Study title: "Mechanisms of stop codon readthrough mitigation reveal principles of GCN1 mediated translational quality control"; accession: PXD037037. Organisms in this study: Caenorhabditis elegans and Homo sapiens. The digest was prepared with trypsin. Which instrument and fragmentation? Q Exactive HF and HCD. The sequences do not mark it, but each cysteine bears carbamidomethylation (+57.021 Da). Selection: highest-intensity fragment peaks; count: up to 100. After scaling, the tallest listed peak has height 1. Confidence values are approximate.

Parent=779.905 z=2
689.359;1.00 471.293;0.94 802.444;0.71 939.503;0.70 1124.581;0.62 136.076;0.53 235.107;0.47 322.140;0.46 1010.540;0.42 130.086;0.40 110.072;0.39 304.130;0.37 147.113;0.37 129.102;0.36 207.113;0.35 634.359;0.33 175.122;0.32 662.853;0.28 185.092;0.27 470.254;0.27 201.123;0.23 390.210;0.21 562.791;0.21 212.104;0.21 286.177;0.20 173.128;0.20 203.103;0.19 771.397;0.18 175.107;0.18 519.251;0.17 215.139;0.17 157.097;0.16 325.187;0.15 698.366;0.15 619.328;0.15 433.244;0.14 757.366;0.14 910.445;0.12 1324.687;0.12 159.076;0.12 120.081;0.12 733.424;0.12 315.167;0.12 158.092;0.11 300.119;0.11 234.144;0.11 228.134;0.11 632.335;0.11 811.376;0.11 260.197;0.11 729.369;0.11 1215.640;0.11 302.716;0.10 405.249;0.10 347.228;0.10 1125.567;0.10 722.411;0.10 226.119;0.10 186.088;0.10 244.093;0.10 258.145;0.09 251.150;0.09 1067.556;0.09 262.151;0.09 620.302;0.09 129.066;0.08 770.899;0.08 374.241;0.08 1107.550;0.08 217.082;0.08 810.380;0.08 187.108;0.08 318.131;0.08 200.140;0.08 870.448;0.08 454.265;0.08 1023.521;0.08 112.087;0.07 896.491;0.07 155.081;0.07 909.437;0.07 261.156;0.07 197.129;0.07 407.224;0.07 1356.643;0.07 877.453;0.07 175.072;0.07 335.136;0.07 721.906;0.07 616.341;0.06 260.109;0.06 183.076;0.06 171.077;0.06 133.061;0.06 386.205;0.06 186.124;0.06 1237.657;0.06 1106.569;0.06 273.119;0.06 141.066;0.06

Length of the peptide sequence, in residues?
14 residues.

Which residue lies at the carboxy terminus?
R = arginine.

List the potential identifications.
YASINAHLGIEQSR (0.99)

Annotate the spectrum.
110.072 -> imm H; 112.087 -> imm R-NH3; 136.076 -> imm Y; 141.066 -> AS-H2O internal; 158.092 -> y1-NH3; 159.076 -> AS internal; 173.128 -> SI-CO internal; 175.122 -> y1; 186.088 -> NA internal; 200.140 -> IN-CO internal; 201.123 -> SI internal; 207.113 -> a2; 228.134 -> IN internal; 235.107 -> b2; 251.150 -> HL internal; 262.151 -> y2; 304.130 -> b3-H2O; 315.167 -> SIN internal; 322.140 -> b3; 386.205 -> ASIN internal; 390.210 -> y3; 470.254 -> y8^2; 519.251 -> y4; 562.791 -> y10^2; 619.328 -> y11^2; 620.302 -> b6; 632.335 -> y5; 662.853 -> y12^2; 689.359 -> y6; 698.366 -> y13^2; 729.369 -> a7; 757.366 -> b7; 770.899 -> precursor-H2O^2; 771.397 -> precursor-NH3^2; 802.444 -> y7; 870.448 -> b8; 910.445 -> b9-NH3; 939.503 -> y8; 1010.540 -> y9; 1023.521 -> b10-NH3; 1106.569 -> y10-H2O; 1107.550 -> y10-NH3; 1124.581 -> y10; 1237.657 -> y11; 1324.687 -> y12
Looks chimeric with: TTDSSGNYVYPNLK (2+, m/z 779.87): 147.113 -> y1; 203.103 -> b2; 260.197 -> y2; 318.131 -> b3; 374.241 -> y3; 471.293 -> y4; 634.359 -> y5; 733.424 -> y6; 896.491 -> y7; 1067.556 -> y9; 1356.643 -> y12